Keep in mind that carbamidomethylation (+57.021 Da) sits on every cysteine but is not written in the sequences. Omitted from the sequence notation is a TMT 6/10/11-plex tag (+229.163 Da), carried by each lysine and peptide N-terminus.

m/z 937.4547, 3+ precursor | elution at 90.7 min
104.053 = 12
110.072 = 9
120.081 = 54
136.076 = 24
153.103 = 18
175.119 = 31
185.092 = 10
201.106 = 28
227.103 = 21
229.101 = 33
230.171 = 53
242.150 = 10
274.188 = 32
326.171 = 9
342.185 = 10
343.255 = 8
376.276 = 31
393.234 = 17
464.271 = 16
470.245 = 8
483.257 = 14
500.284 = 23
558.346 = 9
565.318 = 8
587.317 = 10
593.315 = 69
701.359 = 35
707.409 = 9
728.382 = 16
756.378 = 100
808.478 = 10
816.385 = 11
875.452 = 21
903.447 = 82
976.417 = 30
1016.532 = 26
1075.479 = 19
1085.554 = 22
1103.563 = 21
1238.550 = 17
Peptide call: YAEYFISPMLQYVCDNSPEVR, confident
PTMs: only the fixed ones
Calculated mass: 2809.3294 Da
Explained intensity: 90%
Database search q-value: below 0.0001
Source protein: Importin-5 (Ipo5, Q8BKC5)
Location: 902-922
Protein's organism: Mus musculus
Precursor neutral mass: 2809.342 Da
Order taken from the database: P8-Q11, P18-E19
Peak assignments: y1 +R (175.119), y2 +V (274.188), y4 +PE (500.284), y5 +S (587.317), y6 +N (701.359), y7 +D (816.385), y8 +C (976.417), y9 +V (1075.479), y10 +Y (1238.550), b1 +Y (393.234), b2 +A (464.271), b3 +E (593.315), b4 +Y (756.378), b5 +F (903.447), b6 +I (1016.532), b7 +S (1103.563), y4-NH3 (483.257), b7-H2O (1085.554), a3 (565.318), a4 (728.382), a5 (875.452), internal SP (185.092), internal PM-CO (201.106), internal PE (227.103), internal PM (229.101), internal LQ (242.150), internal PEV (326.171), internal PML (342.185), internal PMLQ (470.245), imm(M) (104.053), imm(F) (120.081), imm(Y) (136.076), intact tag (230.171)

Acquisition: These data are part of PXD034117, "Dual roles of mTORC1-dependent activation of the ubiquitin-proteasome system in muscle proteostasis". Biological source: Mus musculus. Recorded for this sample: material: skeletal muscle. Peptides were produced with trypsin as the protease. The spectra were recorded on Q Exactive HF.